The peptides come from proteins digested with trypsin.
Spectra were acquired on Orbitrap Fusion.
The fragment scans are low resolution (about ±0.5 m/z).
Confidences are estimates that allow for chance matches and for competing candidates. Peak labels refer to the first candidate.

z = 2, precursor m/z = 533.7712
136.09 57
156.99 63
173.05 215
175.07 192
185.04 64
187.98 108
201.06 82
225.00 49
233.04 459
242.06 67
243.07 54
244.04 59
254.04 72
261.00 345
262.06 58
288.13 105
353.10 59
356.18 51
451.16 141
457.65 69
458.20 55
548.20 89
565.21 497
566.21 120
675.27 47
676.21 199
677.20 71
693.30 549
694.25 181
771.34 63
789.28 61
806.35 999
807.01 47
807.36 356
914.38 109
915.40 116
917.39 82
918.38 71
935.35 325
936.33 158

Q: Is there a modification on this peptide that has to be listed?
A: Modifications to report: none.

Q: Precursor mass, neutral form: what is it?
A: Result 1065.528 Da; calc: (m/z − 1.00728) × 2.

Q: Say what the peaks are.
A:
mz,ion
175.07,y1 +R
288.13,y2 +L
451.16,y3 +Y
565.21,y4 +N
693.30,y5 +Q
806.35,y6 +L
935.35,y7 +E
261.00,b2 +ME
156.99,y1-H2O
548.20,y4-NH3
675.27,y5-H2O
676.21,y5-NH3
789.28,y6-NH3
917.39,y7-H2O
356.18,b3-H2O
233.04,a2
136.09,Y immonium
566.21,y4 M+1
677.20,y5-NH3 M+1
694.25,y5 M+1
936.33,y7 M+1

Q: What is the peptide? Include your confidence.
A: MELQNYLR, probability 0.99

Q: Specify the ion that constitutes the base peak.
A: m/z 806.35 represents y6, namely the last 6 residues (LQNYLR), charge 1+.